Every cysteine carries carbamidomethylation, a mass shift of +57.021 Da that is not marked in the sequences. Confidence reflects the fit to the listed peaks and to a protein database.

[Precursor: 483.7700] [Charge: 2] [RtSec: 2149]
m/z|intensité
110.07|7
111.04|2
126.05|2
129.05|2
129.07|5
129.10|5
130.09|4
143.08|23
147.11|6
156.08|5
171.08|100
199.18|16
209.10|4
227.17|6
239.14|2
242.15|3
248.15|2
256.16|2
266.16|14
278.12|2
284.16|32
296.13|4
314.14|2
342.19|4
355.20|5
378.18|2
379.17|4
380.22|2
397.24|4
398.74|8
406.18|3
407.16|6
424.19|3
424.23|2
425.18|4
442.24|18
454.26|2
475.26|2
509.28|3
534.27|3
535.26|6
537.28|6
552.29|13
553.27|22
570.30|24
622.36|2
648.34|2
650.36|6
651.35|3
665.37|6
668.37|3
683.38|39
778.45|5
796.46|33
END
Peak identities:
| m/z | ion |
|---|---|
| 147.11 | y1 +K |
| 442.24 | y4 +SAH |
| 570.30 | y5 +Q |
| 342.19 | y6++ +L |
| 796.46 | y7 +L |
| 398.74 | y7++ |
| 171.08 | b1 +(ac)-Q |
| 284.16 | b2 +L |
| 397.24 | b3 +L |
| 129.10 | y1-H2O |
| 130.09 | y1-NH3 |
| 266.16 | y2-H2O |
| 424.23 | y4-H2O |
| 552.29 | y5-H2O |
| 553.27 | y5-NH3 |
| 778.45 | y7-H2O |
| 380.22 | b3-NH3 |
| 143.08 | a1 |
| 256.16 | a2 |
| 199.18 | internal LL-CO |
| 209.10 | internal AH |
| 227.17 | internal LL |
| 242.15 | internal LQ |
| 278.12 | internal SAH-H2O |
| 296.13 | internal SAH |
| 424.19 | internal QSAH |
| 110.07 | immonium H |
Peptide: (ac)-QLLQSAHK
Match probability: 0.99
Chemical formula: C42H71N13O13
Monoisotopic mass: 965.5294 Da
Precursor error: -4.1 ppm
Matched intensity: 74%
Taxon: Homo sapiens
Observed mass: 965.525 Da
Order taken from the database: S5-H7

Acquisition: Material from Homo sapiens was analysed. Cleavage enzyme: trypsin. Fragmented using HCD.